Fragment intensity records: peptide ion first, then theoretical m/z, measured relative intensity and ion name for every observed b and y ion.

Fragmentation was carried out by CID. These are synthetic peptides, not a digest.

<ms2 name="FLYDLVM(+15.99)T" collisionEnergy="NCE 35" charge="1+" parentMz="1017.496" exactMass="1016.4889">
<mass>366.169 424.223 479.253 539.250 594.280 652.334 751.403 757.344 870.428 898.438</mass>
<ab>4 2 5 13 4 30 100 25 46 73</ab>
<ann>"y3" "b3" "y4" "b4" "y5" "b5" "b6" "y6" "y7" "b7"</ann>
</ms2>

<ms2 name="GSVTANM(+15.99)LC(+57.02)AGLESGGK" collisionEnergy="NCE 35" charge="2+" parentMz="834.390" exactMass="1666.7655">
<mass>261.156 345.177 348.188 416.214 477.230 530.257 590.314 626.787 647.336 662.305 677.292 712.829 718.373 762.363 790.376 805.879 878.404 950.407 991.488 1021.444 1078.466 1138.523 1191.550 1252.566 1320.592 1323.603 1407.624 1424.651 1464.646 1521.667</mass>
<ab>8 5 35 7 34 3 14 14 70 9 12 100 56 27 15 1 89 10 60 14 5 32 14 76 23 31 10 9 2 5</ab>
<ann>"y3" "b4" "y4" "b5" "y5" "b6" "y6" "y12 2+" "y7" "y13 2+" "b7" "y14 2+" "y8" "y15 2+" "b8" "y16 2+" "y9" "b9" "y10" "b10" "b11" "y11" "b12" "y12" "b13" "y13" "b14" "y14" "b15" "b16"</ann>
</ms2>

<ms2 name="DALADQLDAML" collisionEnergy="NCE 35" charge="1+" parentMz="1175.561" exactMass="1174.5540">
<mass>614.278 690.349 727.362 805.376 842.389 876.413 913.426 1044.467</mass>
<ab>3 1 11 2 8 2 38 100</ab>
<ann>"b6" "y6" "b7" "y7" "b8" "y8" "b9" "b10"</ann>
</ms2>